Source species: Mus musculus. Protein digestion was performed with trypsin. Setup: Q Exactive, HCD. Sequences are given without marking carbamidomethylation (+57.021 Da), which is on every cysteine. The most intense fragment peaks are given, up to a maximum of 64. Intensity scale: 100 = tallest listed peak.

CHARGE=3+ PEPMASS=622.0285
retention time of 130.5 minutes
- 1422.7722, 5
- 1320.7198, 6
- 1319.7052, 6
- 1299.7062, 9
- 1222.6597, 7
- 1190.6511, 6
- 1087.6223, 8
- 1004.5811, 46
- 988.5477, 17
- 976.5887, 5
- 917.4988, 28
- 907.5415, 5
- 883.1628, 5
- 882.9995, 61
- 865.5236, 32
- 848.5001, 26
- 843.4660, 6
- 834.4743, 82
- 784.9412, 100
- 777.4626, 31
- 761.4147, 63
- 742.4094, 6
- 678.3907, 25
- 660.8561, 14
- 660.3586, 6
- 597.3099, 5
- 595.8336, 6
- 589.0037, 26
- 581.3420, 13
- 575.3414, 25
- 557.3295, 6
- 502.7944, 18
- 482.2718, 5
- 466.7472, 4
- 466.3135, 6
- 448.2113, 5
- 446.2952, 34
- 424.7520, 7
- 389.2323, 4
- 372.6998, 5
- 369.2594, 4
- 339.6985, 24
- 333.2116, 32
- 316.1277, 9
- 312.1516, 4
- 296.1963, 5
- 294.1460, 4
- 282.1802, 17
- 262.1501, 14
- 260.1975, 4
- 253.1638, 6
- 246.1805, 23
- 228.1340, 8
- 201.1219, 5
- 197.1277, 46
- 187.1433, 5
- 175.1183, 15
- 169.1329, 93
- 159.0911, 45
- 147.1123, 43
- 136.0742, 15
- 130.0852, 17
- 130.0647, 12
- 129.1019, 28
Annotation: 147.1123 [y1+ +K]; 246.1805 [y2+ +V]; 333.2116 [y3+ +S]; 446.2952 [y4+ +L]; 575.3414 [y5+ +E]; 761.4147 [y6+ +W]; 917.4988 [y7+ +K[Formyl]]; 988.5477 [y8+ +A]; 784.9412 [y13++]; 834.4743 [y14++ +V]; 882.9995 [y15++ +P]; 589.0037 [y15+++]; 197.1277 [b2+ +VP]; 296.1963 [b3+ +V]; 777.4626 [b7+]; 389.2323 [b7++]; 129.1019 [y1-H2O+]; 130.0852 [y1-NH3+]; 557.3295 [y5-H2O+]; 372.6998 [y6-NH3++]; 169.1329 [a2+]; 201.1219 [int LS]; 228.1340 [int AK[Formyl]]; 312.1516 [int PDV]; 316.1277 [int WE]; 369.2594 [int VIR]; 466.3135 [int PVIR]; 482.2718 [int IRPD]; 678.3907 [int PVIRPD]; 159.0911 [imm(W)]
First choice: VPVIRPDVAK[Formyl]WELSVK
How sure: very likely
Modified residues: formylation on K10 | Theoretical neutral mass: 1863.0618 Da | Error: +1.0 ppm | Intensity explained: 70% | Cleavages seen: 12 of 15 | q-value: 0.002 | Source protein: Propionyl-CoA carboxylase alpha chain, mitochondrial (Pcca, Q91ZA3) | Location: 545-560 | Neutral mass: 1863.064 Da | Residues whose order the peaks leave open: I4-D7